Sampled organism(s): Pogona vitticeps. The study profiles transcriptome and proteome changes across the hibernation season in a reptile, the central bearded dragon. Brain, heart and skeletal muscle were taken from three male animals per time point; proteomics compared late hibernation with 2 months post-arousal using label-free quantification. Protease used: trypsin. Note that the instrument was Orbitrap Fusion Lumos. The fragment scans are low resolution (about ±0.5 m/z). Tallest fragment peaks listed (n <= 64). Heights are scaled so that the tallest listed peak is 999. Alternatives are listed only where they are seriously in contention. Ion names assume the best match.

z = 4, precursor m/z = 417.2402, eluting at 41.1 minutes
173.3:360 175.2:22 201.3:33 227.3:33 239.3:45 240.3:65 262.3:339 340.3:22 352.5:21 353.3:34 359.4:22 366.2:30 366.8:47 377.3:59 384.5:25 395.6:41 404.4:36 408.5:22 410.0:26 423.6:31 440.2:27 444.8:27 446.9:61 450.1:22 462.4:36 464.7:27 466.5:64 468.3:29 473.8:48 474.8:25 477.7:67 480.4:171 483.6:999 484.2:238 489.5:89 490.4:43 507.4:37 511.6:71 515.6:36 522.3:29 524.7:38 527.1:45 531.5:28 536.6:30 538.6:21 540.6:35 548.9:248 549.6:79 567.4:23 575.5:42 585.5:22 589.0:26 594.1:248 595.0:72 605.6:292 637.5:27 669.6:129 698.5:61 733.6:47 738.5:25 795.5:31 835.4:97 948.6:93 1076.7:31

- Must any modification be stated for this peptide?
  No modifications to list.

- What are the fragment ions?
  {"173.3": "a2", "262.3": "y2", "605.6": "y10²⁺", "548.9": "y9²⁺", "480.4": "y8²⁺", "669.6": "y11²⁺", "489.5": "y12³⁺", "377.3": "y3", "733.6": "y12²⁺", "201.3": "b2", "440.2": "b4-NH3", "444.8": "y7²⁺", "589.0": "b10²⁺", "175.2": "y1"}

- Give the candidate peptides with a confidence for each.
  SIQKIHAREILDSR (99%)

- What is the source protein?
  Beta-enolase (ENO3, A0ABM5EJR9), residues 2 to 15.

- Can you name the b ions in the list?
  b2 and b10.

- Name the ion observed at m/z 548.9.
  The ion observed at m/z 548.9 is y9²⁺. It represents the last 9 residues (HAREILDSR), charge 2+.

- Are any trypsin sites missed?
  The missed-cleavage count is 2, with no cut after K4 and R8.